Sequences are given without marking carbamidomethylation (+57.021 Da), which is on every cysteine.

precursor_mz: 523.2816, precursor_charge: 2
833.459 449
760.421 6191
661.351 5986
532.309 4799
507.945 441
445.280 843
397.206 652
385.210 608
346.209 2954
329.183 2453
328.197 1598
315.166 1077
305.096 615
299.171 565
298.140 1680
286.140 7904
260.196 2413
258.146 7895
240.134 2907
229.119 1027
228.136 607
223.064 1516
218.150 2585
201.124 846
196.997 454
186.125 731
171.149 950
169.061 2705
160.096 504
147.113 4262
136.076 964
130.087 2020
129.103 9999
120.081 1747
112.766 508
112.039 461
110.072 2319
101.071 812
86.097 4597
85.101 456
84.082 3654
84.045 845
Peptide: (+42.01)-SGVVESVQAK
Posterior probability: 0.99
Modified residues: acetylation on the N-terminus; Monoisotopic mass: 1044.5451 Da; Matched intensity: 75%; From protein: Outer spore wall protein RRT8 (SMACR_05432, A0A8S8ZLX4)
Peak identities: 147.113 y1, 218.150 y2, 346.209 y3, 445.280 y4, 532.309 y5, 661.351 y6, 760.421 y7, 286.140 b3, 385.210 b4, 129.103 y1-H2O, 130.087 y1-NH3, 201.124 y2-NH3, 328.197 y3-H2O, 329.183 y3-NH3, 169.061 b2-H2O, 258.146 a3, 228.136 int. VQ, 229.119 int. VE, 299.171 int. VQA, 315.166 int. SVQ, 84.045 immonium E-H2O, 84.082 immonium K-NH3, 101.071 immonium Q

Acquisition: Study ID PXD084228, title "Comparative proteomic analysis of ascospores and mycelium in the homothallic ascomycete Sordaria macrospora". The sample was taken from Sordaria macrospora. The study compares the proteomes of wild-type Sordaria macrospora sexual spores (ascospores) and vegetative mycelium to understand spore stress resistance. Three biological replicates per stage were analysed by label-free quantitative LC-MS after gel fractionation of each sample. The sample: genotype: wild type; medium: SWG medium. Digestion enzyme: trypsin. The measurements used Q Exactive HF as the mass spectrometer and HCD for fragmentation.